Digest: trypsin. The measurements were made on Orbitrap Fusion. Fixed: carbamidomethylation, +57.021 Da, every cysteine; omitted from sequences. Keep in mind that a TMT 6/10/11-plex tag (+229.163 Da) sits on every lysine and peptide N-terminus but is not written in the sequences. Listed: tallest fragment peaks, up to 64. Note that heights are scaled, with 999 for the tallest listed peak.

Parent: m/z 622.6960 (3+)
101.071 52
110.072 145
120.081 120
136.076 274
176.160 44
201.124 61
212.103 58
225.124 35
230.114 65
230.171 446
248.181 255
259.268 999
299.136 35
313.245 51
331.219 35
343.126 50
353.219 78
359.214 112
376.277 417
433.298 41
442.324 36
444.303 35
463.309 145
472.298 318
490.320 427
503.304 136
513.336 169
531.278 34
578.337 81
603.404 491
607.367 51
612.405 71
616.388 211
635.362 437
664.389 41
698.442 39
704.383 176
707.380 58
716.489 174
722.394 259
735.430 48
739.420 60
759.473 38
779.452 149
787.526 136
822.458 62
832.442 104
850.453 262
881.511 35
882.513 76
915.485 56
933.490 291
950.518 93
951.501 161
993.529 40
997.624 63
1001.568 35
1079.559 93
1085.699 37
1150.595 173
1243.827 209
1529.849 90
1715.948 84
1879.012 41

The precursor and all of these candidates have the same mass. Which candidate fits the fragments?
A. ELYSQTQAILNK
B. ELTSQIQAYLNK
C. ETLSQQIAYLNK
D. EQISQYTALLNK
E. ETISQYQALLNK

It is A, ELYSQTQAILNK.

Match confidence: 0.99
Explained peaks:
  101.071 Imm-Q
  136.076 Imm-Y
  212.103 int QT-18
  230.114 int QT
  230.171 tag ion
  331.219 a1
  359.214 b1
  376.277 y1
  444.303 a2
  472.298 b2
  490.320 y2
  603.404 y3
  607.367 a3
  635.362 b3
  704.383 b4-18
  716.489 y4
  722.394 b4
  787.526 y5
  822.458 a5
  832.442 b5-18
  850.453 b5
  933.490 b6-18
  951.501 b6
  1079.559 b7
  1150.595 b8